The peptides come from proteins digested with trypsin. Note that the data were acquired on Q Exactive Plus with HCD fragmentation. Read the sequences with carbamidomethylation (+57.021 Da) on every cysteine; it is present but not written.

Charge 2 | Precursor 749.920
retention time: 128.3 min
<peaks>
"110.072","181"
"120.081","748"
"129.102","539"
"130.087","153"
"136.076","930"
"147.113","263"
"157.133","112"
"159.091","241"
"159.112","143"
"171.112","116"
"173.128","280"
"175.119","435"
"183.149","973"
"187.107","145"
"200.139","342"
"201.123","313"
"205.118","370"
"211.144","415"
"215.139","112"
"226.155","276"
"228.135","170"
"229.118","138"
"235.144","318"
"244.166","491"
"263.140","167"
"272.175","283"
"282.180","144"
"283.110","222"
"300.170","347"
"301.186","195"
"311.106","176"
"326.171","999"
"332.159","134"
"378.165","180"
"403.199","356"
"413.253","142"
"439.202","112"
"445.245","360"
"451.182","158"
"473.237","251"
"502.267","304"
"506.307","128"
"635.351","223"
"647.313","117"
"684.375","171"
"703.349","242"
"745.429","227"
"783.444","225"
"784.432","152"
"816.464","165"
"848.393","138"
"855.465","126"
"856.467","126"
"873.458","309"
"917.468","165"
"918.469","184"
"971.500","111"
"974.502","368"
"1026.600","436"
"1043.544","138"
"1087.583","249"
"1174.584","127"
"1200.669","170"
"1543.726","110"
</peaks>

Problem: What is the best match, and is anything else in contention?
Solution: PIDFPLAPAYAVPK
Certainty: almost certain, 99%

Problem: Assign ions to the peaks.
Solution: 120.081 imm. F | 129.102 y(1)-H2O | 130.087 y(1)-NH3 | 136.076 imm. Y | 147.113 y(1) | 183.149 a(2) | 211.144 b(2) | 226.155 y(2)-H2O | 244.166 y(2) | 282.180 internal PLA | 326.171 b(3) | 332.159 internal PAY | 403.199 internal APAY | 445.245 a(4) | 473.237 b(4) | 502.267 internal PAYAV | 745.429 y(7) | 816.464 y(8) | 1026.600 y(10)

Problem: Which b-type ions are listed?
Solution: b2, b3 and b4.

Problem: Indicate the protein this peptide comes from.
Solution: Acetyl-CoA acetyltransferase, mitochondrial (Acat1, Q8QZT1), residues 319 to 332.

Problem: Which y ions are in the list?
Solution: y1, y2, y7, y8 and y10.